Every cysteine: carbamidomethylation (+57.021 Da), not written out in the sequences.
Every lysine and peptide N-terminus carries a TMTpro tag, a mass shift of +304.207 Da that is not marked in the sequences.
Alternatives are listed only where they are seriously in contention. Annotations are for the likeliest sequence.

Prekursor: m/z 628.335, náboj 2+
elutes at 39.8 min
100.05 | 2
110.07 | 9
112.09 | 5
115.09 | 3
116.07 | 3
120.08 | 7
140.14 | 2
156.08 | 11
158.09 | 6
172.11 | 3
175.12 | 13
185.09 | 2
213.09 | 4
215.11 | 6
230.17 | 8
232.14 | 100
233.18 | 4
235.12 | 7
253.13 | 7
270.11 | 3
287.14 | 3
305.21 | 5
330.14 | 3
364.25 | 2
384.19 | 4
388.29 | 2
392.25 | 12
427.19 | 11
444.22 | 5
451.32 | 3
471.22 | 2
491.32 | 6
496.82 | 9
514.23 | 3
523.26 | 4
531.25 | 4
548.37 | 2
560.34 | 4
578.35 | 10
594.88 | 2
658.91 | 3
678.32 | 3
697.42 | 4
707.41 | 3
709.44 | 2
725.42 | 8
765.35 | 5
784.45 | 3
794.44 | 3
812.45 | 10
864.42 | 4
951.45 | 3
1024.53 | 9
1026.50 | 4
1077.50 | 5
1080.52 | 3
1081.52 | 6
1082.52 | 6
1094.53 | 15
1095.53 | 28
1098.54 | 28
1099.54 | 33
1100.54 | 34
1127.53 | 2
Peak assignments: y1+ +R 175.12, y2+ +G 232.14, y4+ +PD 444.22, y5+ +S 531.25, y6+ +F 678.32, y7+ +S 765.35, y8+ +V 864.42, b1+ +S 392.25, b2+ +V 491.32, b3+ +S 578.35, b4+ +F 725.42, b5+ +S 812.45, b7+ +PD 1024.53, y1-NH3+ 158.09, y2-NH3+ 215.11, y3-NH3+ 330.14, y4-NH3+ 427.19, y5-NH3+ 514.23, b3-H2O+ 560.34, b4-H2O+ 707.41, b5-H2O+ 794.44, a1+ 364.25, a4+ 697.42, a5+ 784.45, int SP 185.09, int PD 213.09, int PDG 270.11, R-NH3 immonium 112.09, F immonium 120.08, whole tag 305.21
Peptide matches:
  SVSFSPDGR | confident, 99%
Mods: only the fixed ones; Theoretical neutral mass: 1254.6529 Da; Bonds covered: 7 of 8; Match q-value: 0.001; Protein match: Periodic tryptophan protein 2 homolog (PWP2, Q15269); Protein's organism: Homo sapiens; Cleavage: one end was not made by the enzyme

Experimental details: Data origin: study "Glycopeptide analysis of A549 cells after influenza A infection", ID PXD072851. Sample details: organism: Homo sapiens; influenza A virus; strain: A549; material: cells; fraction: F13. Digestion protease: trypsin. The experiment used HCD for fragmentation.